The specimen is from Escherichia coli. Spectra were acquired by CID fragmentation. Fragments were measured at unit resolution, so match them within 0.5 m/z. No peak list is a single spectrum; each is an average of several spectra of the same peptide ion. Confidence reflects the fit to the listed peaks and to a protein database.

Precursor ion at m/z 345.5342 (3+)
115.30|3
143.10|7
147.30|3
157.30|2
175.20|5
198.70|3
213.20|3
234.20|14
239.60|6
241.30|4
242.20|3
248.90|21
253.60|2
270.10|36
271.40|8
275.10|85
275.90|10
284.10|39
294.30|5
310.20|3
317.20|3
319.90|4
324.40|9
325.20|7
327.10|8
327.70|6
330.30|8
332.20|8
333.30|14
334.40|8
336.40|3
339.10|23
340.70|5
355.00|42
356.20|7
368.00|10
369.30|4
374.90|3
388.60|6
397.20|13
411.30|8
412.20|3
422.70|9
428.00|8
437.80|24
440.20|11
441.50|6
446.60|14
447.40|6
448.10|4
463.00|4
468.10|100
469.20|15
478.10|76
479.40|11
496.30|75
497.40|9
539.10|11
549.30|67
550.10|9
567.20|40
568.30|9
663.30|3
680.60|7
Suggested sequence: AAVLLADSFK 0.99
Modified residues: none | Monoisotopic mass: 1033.5808 Da | Protein: Phosphoheptose isomerase (gmhA, P63224) | Position in protein: 33-42
Marked peaks:
115.30|3 "unknown"
143.10|7 "unknown"
147.30|3 "unknown"
157.30|2 "unknown"
175.20|5 "unknown"
198.70|3 "unknown"
213.20|3 "unknown"
234.20|14 "unknown"
239.60|6 "unknown"
241.30|4 "unknown"
242.20|3 "unknown"
248.90|21 "unknown"
253.60|2 "unknown"
270.10|36 "b6^2"
271.40|8 "unknown"
275.10|85 "unknown"
275.90|10 "unknown"
284.10|39 "y5^2"
294.30|5 "unknown"
310.20|3 "unknown"
317.20|3 "unknown"
319.90|4 "unknown"
324.40|9 "unknown"
325.20|7 "unknown"
327.10|8 "unknown"
327.70|6 "unknown"
330.30|8 "unknown"
332.20|8 "unknown"
333.30|14 "unknown"
334.40|8 "unknown"
336.40|3 "unknown"
339.10|23 "unknown"
340.70|5 "y6^2"
355.00|42 "b4"
356.20|7 "unknown"
368.00|10 "unknown"
369.30|4 "unknown"
374.90|3 "unknown"
388.60|6 "unknown"
397.20|13 "y7^2"
411.30|8 "unknown"
412.20|3 "unknown"
422.70|9 "unknown"
428.00|8 "unknown"
437.80|24 "y8-H2O^2"
440.20|11 "unknown"
441.50|6 "unknown"
446.60|14 "y8^2"
447.40|6 "unknown"
448.10|4 "unknown"
463.00|4 "unknown"
468.10|100 "b5"
469.20|15 "b5 iso1"
478.10|76 "unknown"
479.40|11 "unknown"
496.30|75 "y4"
497.40|9 "y4 iso1"
539.10|11 "b6"
549.30|67 "unknown"
550.10|9 "unknown"
567.20|40 "y5"
568.30|9 "y5 iso1"
663.30|3 "unknown"
680.60|7 "unknown"